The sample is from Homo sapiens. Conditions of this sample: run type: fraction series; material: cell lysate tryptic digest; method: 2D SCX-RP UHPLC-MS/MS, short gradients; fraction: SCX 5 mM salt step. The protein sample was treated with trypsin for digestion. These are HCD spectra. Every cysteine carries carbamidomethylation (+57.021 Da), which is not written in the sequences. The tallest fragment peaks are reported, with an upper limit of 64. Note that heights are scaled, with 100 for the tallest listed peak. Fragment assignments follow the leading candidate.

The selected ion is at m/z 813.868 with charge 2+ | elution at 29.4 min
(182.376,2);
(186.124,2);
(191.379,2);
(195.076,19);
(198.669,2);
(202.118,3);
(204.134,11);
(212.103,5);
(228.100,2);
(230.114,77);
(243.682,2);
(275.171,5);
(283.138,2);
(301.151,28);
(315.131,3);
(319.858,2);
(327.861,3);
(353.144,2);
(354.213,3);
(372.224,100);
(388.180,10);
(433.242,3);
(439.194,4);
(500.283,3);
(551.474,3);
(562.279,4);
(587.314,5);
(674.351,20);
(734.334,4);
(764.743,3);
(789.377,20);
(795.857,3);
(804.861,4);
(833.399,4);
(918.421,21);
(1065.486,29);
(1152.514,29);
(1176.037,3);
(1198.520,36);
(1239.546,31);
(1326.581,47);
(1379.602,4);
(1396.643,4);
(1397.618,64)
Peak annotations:
204.134 → y2 +GK
275.171 → y3 +A
372.224 → y4 +P
500.283 → y5 +Q
587.314 → y6 +S
674.351 → y7 +S
789.377 → y8 +D
918.421 → y9 +Q(deam)
1065.486 → y10 +F
1152.514 → y11 +S
1239.546 → y12 +S
1326.581 → y13 +S
1397.618 → y14 +A
230.114 → b2 +TQ
301.151 → b3 +A
388.180 → b4 +S
186.124 → y2-H2O
354.213 → y4-H2O
1379.602 → y14-H2O
212.103 → b2-H2O
283.138 → b3-H2O
202.118 → a2
804.861 → parent-H2O(2+)
Candidate sequences:
* TQASSSFQ(deam)DSSQPAGK: 99%
Modified residues: deamidation on Q8
Intensity explained: 83%
Bonds covered: 13 of 15
Protein: 28S rRNA (cytosine(4447)-C(5))-methyltransferase (NOP2, P46087)
Protein positions: 670-685
Stretches of unproven order: T1-Q2, G15-K16